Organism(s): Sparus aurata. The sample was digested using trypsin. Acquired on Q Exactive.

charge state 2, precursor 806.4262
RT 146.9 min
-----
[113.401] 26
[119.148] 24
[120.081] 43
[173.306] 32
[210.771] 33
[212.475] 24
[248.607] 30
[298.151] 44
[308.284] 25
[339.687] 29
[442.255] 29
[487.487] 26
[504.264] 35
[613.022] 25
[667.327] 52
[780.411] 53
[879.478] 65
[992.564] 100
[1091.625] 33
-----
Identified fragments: 504.264 (y4) | 667.327 (y5) | 780.411 (y6) | 879.478 (y7) | 992.564 (y8) | 1091.625 (y9) | 120.081 (immonium F)
Candidates:
* GMGGAFVLVLYDELK, 0.55
* GMGGAFVLVLYDEIK, 0.30
The sequence fits with Ile and with Leu.
Neutral mass: 1610.838 Da